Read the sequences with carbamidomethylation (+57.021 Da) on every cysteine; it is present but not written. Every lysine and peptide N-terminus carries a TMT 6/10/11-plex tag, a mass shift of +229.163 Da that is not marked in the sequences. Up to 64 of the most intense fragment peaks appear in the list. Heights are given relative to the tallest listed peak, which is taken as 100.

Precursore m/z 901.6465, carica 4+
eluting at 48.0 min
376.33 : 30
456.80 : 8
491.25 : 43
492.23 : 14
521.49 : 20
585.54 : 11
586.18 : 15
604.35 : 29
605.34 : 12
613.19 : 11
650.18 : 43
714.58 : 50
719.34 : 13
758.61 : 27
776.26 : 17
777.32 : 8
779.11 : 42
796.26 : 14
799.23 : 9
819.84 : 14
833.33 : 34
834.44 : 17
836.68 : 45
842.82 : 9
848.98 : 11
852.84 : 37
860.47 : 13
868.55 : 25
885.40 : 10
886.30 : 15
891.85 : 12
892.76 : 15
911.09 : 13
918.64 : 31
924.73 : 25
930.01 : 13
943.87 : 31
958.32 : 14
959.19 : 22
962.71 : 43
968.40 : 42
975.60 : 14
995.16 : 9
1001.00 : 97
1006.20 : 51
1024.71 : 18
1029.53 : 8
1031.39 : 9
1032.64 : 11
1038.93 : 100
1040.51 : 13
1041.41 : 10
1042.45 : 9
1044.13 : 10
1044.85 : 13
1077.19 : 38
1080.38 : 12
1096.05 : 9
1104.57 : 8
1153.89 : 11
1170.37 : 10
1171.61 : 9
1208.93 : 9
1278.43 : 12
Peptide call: MHDGELEEQEEDDEKSDS(+79.97)EGGDLDK (confidence 0.50); MHDGELEEQEEDDEKS(+79.97)DSEGGDLDK (confidence 0.45)
These differ only in where the modification sits.
Protein: Midasin (MDN1, Q9NU22)
Position in protein: 4737-4761
Protein's organism: Homo sapiens
Neutral mass: 3602.557 Da
Ions assigned (best match):
376.33 : 30 y(1)
456.80 : 8 b(6) 2+
491.25 : 43 y(2)
492.23 : 14 y(2) iso1
521.49 : 20 b(7) 2+
585.54 : 11 unknown
586.18 : 15 unknown
604.35 : 29 y(3)
605.34 : 12 y(3) iso1
613.19 : 11 b(3)
650.18 : 43 b(9) 2+
714.58 : 50 b(10) 2+
719.34 : 13 y(4)
758.61 : 27 unknown
776.26 : 17 y(5)
777.32 : 8 y(5) iso1
779.11 : 42 b(11) 2+
796.26 : 14 unknown
799.23 : 9 b(5)
819.84 : 14 unknown
833.33 : 34 y(6)
834.44 : 17 y(6) iso1
836.68 : 45 b(12) 2+
842.82 : 9 unknown
848.98 : 11 unknown
852.84 : 37 unknown
860.47 : 13 y(12)-H3PO4 2+
868.55 : 25 unknown
885.40 : 10 unknown
886.30 : 15 unknown
891.85 : 12 unknown
892.76 : 15 unknown
911.09 : 13 unknown
918.64 : 31 unknown
924.73 : 25 unknown
930.01 : 13 unknown
943.87 : 31 unknown
958.32 : 14 unknown
959.19 : 22 unknown
962.71 : 43 b(21) 3+ or y(7)
968.40 : 42 unknown
975.60 : 14 y(14)-H3PO4 2+
995.16 : 9 unknown
1001.00 : 97 b(22) 3+
1006.20 : 51 unknown
1024.71 : 18 y(14) 2+
1029.53 : 8 unknown
1031.39 : 9 y(8)-H3PO4
1032.64 : 11 unknown
1038.93 : 100 unknown
1040.51 : 13 unknown
1041.41 : 10 unknown
1042.45 : 9 unknown
1044.13 : 10 unknown
1044.85 : 13 unknown
1077.19 : 38 unknown
1080.38 : 12 unknown
1096.05 : 9 unknown
1104.57 : 8 y(16)-H3PO4 2+
1153.89 : 11 y(16) 2+
1170.37 : 10 b(8)
1171.61 : 9 unknown
1208.93 : 9 unknown
1278.43 : 12 unknown

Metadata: The sample was taken from Homo sapiens. Recorded for this sample: strain: HEK293T; material: cells; extract: phosphopeptide enrichment (Fe-NTA); fraction: 3. The digestion used trypsin. Tandem mass spectra were obtained on Orbitrap Fusion Lumos by means of CID fragmentation. Fragment m/z values are accurate only to about 0.5.